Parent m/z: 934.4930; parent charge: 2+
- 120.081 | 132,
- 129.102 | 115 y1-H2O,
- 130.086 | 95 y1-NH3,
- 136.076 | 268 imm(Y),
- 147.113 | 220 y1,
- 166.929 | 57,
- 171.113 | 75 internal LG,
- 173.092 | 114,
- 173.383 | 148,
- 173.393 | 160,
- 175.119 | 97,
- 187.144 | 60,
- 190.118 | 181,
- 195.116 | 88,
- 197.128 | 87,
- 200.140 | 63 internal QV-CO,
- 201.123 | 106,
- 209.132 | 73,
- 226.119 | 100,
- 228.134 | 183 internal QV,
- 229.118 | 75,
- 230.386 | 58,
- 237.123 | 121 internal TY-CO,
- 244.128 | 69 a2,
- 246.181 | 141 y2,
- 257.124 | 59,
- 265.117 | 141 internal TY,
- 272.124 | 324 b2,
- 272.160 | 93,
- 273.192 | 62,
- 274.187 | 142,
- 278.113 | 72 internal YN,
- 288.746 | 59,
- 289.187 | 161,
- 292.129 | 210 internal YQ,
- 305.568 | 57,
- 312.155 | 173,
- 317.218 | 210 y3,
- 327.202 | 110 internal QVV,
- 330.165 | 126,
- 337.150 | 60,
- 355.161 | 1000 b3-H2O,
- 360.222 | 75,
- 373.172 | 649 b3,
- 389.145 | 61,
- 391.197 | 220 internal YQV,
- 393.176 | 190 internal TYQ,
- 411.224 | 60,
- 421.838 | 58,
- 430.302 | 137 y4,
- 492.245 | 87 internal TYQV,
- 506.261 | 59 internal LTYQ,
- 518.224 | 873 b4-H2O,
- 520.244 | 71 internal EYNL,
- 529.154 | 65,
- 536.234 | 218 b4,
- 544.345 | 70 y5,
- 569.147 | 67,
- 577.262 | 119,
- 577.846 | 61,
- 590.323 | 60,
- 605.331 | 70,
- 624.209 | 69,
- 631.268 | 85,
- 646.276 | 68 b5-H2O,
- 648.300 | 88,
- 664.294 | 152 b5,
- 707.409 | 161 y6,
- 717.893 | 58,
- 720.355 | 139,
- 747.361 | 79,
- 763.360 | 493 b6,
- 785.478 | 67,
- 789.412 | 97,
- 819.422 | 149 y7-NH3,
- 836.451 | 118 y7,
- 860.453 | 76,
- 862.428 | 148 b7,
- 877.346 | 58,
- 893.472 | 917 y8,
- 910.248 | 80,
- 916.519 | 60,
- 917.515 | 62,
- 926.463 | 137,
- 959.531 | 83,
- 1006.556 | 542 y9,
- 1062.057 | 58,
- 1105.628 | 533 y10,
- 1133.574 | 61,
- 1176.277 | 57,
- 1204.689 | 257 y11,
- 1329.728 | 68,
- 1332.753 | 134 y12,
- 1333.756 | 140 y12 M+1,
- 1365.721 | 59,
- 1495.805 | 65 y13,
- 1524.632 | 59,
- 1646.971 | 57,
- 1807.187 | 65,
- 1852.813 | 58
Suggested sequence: [+43.0058]-DLTYQVVLGEYNLAVK (0.90)
Molecular formula: C85H134N20O27
Precursor mass error: -0.7 ppm
Matched intensity: 66%
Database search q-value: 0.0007
Order taken from the database: D1-L2

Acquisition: Fecal microbes isolated by differential centrifugation; triflic acid protein extraction, reduction, alkylation, trypsin digestion (or FP-probe streptavidin enrichment); C18 desalting; 4 h nano C18 gradient; Orbitrap Fusion DDA, MS1 120K, MS2 30K. Sample details: organism: human gut microbiota; material: fecal microbes (stool). Cleavage enzyme: trypsin. Instrument: Orbitrap Fusion (fragmentation by HCD).